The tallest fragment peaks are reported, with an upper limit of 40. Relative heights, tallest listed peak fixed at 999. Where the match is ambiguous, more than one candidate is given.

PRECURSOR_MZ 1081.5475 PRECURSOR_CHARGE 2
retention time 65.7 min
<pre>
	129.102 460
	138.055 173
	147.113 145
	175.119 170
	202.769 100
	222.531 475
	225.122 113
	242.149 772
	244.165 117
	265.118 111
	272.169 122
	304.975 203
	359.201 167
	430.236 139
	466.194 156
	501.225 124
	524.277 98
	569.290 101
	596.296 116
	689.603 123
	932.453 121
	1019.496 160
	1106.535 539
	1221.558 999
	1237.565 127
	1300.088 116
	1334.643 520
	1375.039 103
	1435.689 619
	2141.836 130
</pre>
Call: LQLDGSLTLN(+0.98)SSSSSLQASPR (prob. 0.99)
Modifications: deamidation on N10
Chemical formula: C89H152N26O36
Explained intensity: 60%
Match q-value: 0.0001
Protein: Enhancer of mRNA-decapping protein 4 (Edc4, Q3UJB9)
Ions assigned: 175.12 (y1), 272.17 (y2), 359.20 (y3), 430.24 (y4), 1019.50 (y10), 1106.54 (y11), 1221.56 (y12), 1334.64 (y13), 1435.69 (y14), 242.15 (b2), 225.12 (b2-NH3), 596.30 (b6-H2O)

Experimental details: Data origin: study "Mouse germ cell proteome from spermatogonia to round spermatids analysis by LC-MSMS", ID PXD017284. Sample source (organism): Mus musculus. Sample details: material: male germ cells; fraction: fraction 3. Protease used: trypsin. Mass spectrometer Q Exactive HF, fragmentation HCD.